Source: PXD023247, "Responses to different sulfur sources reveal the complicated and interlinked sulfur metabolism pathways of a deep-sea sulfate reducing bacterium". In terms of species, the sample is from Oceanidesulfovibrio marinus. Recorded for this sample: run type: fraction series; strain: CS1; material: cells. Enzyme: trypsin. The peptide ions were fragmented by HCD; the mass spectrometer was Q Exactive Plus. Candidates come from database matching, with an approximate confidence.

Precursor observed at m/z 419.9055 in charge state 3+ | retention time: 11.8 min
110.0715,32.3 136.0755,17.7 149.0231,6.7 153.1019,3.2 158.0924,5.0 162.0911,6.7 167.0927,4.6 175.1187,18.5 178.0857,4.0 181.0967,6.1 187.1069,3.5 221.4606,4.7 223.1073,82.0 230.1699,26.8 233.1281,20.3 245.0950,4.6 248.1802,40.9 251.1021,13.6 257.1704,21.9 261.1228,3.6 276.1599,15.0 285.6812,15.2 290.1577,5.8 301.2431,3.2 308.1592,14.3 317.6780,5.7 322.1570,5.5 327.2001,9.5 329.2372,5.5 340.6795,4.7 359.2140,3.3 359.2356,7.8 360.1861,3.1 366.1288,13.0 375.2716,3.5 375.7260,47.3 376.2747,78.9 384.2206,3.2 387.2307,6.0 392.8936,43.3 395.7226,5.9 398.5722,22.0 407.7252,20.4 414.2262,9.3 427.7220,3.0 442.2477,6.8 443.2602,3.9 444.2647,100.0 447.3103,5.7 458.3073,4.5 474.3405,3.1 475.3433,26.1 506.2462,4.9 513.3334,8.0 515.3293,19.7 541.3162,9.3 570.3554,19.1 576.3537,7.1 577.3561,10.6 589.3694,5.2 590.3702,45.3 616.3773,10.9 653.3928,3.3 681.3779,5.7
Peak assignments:
- H immonium, 110.0715
- cleaved tag, 230.1699
- y2^2+, 257.1704
- y3^2+, 285.6812
- a1, 301.2431
- b1, 329.2372
- y5-CH4SO^2+, 375.7260
- y1, 376.2747
- precursor-CH4SO^3+, 398.5722
- y5^2+, 407.7252
- precursor-NH3^3+, 414.2262
- b2, 444.2647
- y2, 513.3334
- b3, 541.3162
- y3, 570.3554
- y4-CH4SO, 653.3928
- b5-CH4SO, 681.3779
What it could be:
  [TMT6plex]-VDPM[Oxidation]GHK[TMT6plex] | 99%
Mods: a TMT 6/10/11-plex tag on the N-terminus, oxidation on M4 and a TMT 6/10/11-plex tag on K7; Calculated monoisotopic mass: 1256.6953 Da; Error: -0.5 ppm; Intensity explained: 44%; Protein: Phosphoribosylformylglycinamidine synthase subunit PurL (purL, A0ABX6NF98); Position in protein: 14-20; Precursor neutral mass: 1256.695 Da; Order not shown by the fragments: none